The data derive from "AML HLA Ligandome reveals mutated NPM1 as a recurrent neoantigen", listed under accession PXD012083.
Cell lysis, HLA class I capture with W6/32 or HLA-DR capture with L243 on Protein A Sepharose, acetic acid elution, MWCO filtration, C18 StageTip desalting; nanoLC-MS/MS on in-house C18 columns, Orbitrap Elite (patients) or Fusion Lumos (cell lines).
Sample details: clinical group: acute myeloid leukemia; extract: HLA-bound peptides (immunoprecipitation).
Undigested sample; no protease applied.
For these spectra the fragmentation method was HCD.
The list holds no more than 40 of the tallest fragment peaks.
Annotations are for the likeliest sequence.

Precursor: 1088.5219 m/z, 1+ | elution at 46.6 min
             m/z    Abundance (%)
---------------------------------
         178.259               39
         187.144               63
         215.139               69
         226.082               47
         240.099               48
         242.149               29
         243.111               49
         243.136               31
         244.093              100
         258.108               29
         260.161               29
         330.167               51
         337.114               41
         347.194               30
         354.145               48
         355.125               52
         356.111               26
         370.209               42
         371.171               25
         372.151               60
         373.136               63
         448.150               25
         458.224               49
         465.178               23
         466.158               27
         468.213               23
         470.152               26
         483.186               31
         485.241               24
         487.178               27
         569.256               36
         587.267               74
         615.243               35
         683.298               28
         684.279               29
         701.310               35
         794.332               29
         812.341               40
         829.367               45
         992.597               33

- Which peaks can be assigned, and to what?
  y2 +QL = 260.16; b2 +TL = 215.14; b3 +D = 330.17; b4 +Q = 458.22; b5 +E = 587.27; b6 +N = 701.31; b7 +Q = 829.37; y2-18 = 242.15; y3-18 = 370.21; y4-17 = 485.24; b5-18 = 569.26; b6-18 = 683.30; b6-17 = 684.28; b7-17 = 812.34; a2 = 187.14; internal DQE-18 = 355.13; internal QEN = 372.15; internal DQE = 373.14; internal DQEN = 487.18

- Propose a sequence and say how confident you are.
  TLDQENQQL (very high)

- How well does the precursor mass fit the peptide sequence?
  The m/z should be 1088.5218 in theory, so the error is +0.1 ppm.